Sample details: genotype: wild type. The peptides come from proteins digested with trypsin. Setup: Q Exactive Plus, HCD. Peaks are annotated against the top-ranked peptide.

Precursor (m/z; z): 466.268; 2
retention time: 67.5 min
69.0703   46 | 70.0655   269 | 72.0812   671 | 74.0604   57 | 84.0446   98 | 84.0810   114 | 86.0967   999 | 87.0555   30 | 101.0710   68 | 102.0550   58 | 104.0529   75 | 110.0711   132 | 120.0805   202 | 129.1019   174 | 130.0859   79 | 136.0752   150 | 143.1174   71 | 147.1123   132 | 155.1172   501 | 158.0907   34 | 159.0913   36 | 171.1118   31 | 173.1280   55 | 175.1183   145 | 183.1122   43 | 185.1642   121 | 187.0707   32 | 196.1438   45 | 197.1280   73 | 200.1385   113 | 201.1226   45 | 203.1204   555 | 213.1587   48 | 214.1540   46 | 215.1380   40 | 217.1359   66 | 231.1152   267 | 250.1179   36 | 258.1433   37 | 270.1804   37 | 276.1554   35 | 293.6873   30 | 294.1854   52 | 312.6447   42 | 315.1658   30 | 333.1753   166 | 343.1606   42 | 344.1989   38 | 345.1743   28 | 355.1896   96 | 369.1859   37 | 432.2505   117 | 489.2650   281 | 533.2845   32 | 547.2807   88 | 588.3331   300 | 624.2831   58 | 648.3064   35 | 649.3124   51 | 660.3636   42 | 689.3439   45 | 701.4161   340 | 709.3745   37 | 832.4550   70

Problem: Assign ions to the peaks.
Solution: 147.1123 y1 | 276.1554 y2 | 333.1753 y3 | 489.2650 y5 | 588.3331 y6 | 701.4161 y7 | 832.4550 y8 | 231.1152 b2 | 344.1989 b3 | 129.1019 y1-H2O | 130.0859 y1-NH3 | 258.1433 y2-H2O | 315.1658 y3-H2O | 203.1204 a2 | 185.1642 int. IV-CO | 187.0707 int. GE | 213.1587 int. IV | 270.1804 int. IVG | 343.1606 int. GVGE | 72.0812 V immonium | 84.0446 E-H2O immonium | 84.0810 K-NH3 immonium | 86.0967 L/I immonium | 102.0550 E immonium | 104.0529 M immonium

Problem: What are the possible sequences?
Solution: VMIVGVGEK
Reliability: confident
Alternative assignments: none

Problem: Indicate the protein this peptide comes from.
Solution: ATP synthase F(1) complex subunit gamma, mitochondrial (Atp5f1c, Q91VR2), residues 128 to 136.

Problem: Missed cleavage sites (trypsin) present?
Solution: No, none.